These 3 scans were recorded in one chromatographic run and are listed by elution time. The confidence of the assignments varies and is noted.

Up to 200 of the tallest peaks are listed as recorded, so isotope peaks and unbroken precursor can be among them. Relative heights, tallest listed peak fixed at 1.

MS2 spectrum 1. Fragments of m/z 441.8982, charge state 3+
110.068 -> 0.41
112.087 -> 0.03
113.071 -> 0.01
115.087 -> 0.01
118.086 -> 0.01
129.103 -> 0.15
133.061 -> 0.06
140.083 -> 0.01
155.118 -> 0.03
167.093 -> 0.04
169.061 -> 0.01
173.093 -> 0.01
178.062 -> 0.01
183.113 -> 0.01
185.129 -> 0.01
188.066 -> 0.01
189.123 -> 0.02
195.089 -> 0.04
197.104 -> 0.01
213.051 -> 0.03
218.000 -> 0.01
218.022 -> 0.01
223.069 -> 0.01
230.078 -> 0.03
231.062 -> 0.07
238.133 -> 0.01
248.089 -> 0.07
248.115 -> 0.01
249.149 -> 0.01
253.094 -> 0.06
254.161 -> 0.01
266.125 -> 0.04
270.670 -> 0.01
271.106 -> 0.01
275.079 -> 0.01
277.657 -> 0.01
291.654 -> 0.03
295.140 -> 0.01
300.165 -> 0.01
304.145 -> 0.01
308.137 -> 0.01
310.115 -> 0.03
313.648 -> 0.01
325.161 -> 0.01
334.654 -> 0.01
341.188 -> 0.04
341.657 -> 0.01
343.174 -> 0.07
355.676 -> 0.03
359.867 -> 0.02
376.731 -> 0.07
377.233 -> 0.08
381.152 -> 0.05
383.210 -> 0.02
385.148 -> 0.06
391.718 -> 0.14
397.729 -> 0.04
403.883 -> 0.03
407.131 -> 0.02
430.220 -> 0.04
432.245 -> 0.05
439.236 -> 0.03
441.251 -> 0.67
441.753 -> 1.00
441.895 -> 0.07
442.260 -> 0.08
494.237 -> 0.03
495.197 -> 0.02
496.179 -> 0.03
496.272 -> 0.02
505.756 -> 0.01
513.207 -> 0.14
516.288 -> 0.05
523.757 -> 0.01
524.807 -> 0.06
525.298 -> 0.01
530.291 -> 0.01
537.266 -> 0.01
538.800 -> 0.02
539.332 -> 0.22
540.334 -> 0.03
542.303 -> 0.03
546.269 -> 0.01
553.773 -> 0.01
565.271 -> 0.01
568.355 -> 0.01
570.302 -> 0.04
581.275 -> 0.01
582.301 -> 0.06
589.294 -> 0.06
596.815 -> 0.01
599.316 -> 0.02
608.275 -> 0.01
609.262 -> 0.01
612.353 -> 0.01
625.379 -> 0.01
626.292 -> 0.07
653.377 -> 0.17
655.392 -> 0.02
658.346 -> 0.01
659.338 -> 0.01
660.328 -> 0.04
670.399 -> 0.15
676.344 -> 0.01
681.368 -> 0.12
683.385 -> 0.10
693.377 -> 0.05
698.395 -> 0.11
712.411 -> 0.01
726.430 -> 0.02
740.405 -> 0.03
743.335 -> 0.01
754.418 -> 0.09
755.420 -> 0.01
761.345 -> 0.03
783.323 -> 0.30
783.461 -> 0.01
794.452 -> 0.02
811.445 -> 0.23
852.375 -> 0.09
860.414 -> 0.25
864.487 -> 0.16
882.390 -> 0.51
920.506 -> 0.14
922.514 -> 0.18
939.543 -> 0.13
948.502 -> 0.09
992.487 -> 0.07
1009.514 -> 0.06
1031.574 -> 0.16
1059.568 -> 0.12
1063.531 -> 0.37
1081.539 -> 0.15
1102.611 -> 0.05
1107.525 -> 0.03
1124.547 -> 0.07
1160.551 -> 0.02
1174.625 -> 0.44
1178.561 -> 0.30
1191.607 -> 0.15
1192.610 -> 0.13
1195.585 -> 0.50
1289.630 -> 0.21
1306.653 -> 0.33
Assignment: KADRAGVLAGHDN (confident, 99%)
Intensity explained: 27%
Measured neutral mass: 1322.673 Da
Peak annotations: 133.06 y(1); 248.09 y(2); 385.15 y(3); 513.21 y(5); 626.29 y(6); 313.65 y(6)(2+); 1009.51 y(10); 1124.55 y(11); 1195.59 y(12); 542.30 b(5); 300.17 b(6)(2+); 698.40 b(7); 939.54 b(10); 538.80 b(11)(2+); 230.08 y(2)-H2O; 231.06 y(2)-NH3; 495.20 y(5)-H2O; 496.18 y(5)-NH3; 608.28 y(6)-H2O; 609.26 y(6)-NH3; 992.49 y(10)-NH3; 1107.53 y(11)-NH3; 553.77 y(11)-H2O(2+); 1178.56 y(12)-NH3; 589.29 y(12)-H2O(2+); 183.11 b(2)-NH3; 582.30 b(6)-NH3; 291.65 b(6)-NH3(2+); 681.37 b(7)-NH3; 341.19 b(7)-NH3(2+); 794.45 b(8)-NH3; 397.73 b(8)-NH3(2+); 922.51 b(10)-NH3; 1059.57 b(11)-NH3; 530.29 b(11)-NH3(2+); 670.40 a(7); 441.90 p(3+); 266.13 internal AGH; 310.12 internal GHD; 343.17 internal ADR; 381.15 internal AGHD; 112.09 imm R-NH3

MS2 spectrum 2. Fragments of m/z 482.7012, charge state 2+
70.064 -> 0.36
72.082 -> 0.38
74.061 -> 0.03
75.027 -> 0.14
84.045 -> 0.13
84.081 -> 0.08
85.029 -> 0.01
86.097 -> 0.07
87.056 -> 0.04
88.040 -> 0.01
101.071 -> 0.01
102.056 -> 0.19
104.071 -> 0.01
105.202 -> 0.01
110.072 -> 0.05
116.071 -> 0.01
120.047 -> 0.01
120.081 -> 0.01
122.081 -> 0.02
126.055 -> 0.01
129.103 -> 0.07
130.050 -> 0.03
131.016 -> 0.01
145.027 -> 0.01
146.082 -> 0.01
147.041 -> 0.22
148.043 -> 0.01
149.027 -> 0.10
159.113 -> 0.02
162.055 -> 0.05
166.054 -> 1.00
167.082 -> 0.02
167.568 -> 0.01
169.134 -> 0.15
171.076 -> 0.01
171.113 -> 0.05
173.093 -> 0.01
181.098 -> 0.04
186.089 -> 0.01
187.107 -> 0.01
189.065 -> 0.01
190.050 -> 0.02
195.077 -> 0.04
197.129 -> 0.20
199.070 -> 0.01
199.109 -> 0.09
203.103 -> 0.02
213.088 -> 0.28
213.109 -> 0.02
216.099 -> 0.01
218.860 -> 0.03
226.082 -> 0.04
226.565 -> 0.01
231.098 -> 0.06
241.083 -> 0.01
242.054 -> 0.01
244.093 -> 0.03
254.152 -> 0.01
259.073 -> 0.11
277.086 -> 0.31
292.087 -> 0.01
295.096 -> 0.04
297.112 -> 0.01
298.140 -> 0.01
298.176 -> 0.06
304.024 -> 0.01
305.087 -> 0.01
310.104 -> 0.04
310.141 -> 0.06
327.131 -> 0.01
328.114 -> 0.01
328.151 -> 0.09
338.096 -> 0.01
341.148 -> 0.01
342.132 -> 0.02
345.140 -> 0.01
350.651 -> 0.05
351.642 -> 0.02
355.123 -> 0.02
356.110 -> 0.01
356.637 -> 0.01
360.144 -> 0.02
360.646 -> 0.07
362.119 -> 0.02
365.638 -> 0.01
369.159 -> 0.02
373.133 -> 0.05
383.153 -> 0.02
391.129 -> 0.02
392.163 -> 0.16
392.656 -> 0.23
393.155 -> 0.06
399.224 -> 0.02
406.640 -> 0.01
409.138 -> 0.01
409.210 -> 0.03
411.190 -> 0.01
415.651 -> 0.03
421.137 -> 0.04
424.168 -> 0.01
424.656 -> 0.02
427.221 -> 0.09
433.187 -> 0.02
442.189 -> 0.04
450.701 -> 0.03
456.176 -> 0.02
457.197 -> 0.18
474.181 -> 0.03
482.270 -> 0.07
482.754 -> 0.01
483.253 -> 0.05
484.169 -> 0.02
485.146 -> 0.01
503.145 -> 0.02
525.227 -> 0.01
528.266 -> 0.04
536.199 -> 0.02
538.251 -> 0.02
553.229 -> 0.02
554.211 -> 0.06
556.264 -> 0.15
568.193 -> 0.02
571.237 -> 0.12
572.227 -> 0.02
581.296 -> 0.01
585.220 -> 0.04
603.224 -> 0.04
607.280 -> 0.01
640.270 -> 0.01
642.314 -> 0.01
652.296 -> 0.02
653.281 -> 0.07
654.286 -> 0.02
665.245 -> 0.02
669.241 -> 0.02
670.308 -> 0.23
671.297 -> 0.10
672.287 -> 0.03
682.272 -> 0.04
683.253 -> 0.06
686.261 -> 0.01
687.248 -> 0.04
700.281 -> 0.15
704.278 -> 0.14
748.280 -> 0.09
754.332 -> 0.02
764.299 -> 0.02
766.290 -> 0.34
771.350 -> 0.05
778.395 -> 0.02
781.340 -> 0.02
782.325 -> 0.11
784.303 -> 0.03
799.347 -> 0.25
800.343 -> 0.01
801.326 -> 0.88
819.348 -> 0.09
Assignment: VPTEENEM[+15.9949] (fairly confident, 95%)
Intensity explained: 58%
Measured neutral mass: 963.388 Da
Peak annotations: 166.05 y(1); 295.10 y(2); 409.14 y(3); 197.13 b(2); 298.18 b(3); 427.22 b(4); 556.26 b(5); 670.31 b(6); 799.35 b(7); 148.04 y(1)-H2O; 231.10 y(2)-CH4SO; 277.09 y(2)-H2O; 345.14 y(3)-CH4SO; 391.13 y(3)-H2O; 603.22 y(5)-CH4SO; 704.28 y(6)-CH4SO; 801.33 y(7)-CH4SO; 409.21 b(4)-H2O; 538.25 b(5)-H2O; 652.30 b(6)-H2O; 653.28 b(6)-NH3; 781.34 b(7)-H2O; 782.33 b(7)-NH3; 169.13 a(2); 399.22 a(4); 528.27 a(5); 642.31 a(6); 771.35 a(7); 450.70 p-CH4SO(2+); 474.18 p-NH3(2+); 310.14 internal PTE-H2O; 328.15 internal PTE; 342.13 internal TEE-H2O; 360.14 internal TEE; 457.20 internal PTEE; 571.24 internal PTEEN; 700.28 internal PTEENE; 70.06 imm P; 72.08 imm V; 74.06 imm T; 84.05 imm E-H2O; 87.06 imm N; 102.06 imm E; 654.29 b(6)-NH3 iso1

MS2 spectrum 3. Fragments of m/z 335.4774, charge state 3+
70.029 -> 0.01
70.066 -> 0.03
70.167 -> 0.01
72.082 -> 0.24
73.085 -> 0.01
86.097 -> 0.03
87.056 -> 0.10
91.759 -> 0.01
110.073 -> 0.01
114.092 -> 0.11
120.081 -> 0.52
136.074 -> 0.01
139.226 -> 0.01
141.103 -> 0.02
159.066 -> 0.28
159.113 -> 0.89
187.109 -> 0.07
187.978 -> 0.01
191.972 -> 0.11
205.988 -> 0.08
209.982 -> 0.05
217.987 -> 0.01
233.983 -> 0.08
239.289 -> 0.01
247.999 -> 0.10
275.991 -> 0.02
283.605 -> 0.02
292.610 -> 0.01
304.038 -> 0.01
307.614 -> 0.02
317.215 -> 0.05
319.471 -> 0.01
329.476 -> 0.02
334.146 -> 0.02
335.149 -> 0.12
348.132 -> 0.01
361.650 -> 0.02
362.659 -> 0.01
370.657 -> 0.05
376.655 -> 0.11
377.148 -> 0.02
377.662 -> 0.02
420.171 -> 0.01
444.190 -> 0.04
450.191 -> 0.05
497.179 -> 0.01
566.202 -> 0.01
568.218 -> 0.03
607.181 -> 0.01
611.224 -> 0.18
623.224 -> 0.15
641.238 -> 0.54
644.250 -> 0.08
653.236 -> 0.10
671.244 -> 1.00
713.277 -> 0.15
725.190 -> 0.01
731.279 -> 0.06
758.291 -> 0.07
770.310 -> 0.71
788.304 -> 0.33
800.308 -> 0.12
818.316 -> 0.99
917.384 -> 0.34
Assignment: no reliable match
Measured neutral mass: 1003.410 Da

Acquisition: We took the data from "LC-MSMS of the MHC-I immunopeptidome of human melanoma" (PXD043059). The sample analysed here came from Homo sapiens. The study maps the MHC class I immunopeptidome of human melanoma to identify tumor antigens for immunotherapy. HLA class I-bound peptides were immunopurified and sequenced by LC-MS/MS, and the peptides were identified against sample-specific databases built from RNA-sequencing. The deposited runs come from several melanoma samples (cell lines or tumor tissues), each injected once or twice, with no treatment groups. Recorded for this sample: extract: MHC class I immunoprecipitated peptides. The peptides were measured without protease digestion. Recorded on orbitrap.